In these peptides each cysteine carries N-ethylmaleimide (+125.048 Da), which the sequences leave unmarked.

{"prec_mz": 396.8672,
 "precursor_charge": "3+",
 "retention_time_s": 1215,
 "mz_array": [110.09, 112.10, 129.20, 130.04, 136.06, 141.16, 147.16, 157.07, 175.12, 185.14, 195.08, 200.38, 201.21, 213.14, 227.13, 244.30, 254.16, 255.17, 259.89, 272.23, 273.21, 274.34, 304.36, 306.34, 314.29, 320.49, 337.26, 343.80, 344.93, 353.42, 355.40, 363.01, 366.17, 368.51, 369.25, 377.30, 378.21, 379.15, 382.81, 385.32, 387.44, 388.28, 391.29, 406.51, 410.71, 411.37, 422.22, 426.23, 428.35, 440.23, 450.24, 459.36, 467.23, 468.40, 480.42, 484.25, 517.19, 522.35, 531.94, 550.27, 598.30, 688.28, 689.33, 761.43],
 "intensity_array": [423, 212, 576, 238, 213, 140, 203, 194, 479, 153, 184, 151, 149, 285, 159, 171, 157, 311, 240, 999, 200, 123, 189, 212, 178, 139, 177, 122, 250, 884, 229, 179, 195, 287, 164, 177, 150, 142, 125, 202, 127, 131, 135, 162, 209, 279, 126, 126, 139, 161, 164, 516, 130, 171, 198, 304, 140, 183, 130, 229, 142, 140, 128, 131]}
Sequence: RDYDRNPPR (very strong)
Elemental formula: C49H77N19O16; Precursor error: +0.2 ppm; Backbone bonds with an ion: 5 of 8; Order taken from the database: R1-D4
Peaks accounted for: 129.20 = a(1) | 136.06 = Y immonium | 175.12 = y(1) | 254.16 = b(2)-H2O or y(2)-H2O | 255.17 = b(2)-NH3 or y(2)-NH3 | 272.23 = y(2) | 320.49 = y(5)++ | 353.42 = b(5)++ | 369.25 = y(3) | 410.71 = b(6)++ | 459.36 = y(7)++ or b(7)++ | 550.27 = b(4)

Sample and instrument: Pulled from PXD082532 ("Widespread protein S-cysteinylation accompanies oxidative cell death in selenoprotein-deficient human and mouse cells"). The study covers Homo sapiens and Mus musculus. The study asks whether disrupting selenocysteine metabolism upstream of GPX4 drives oxidative cell death, measuring protein S-cysteinylation. PSTK-knockout human HT-1080 cells and Txnrd1-knockout mouse Pfa1 cells were treated with or without buthionine sulfoximine to deplete glutathione, in the presence of liproxstatin-1, and cysteinylated, NEM-capped and unmodified cysteines were quantified in the same run. Sample details: extract: in-gel tryptic digest. The digest was prepared with trypsin. Run on Orbitrap Fusion Lumos, fragmented with HCD. Expect fragment mass errors of up to 0.5 m/z.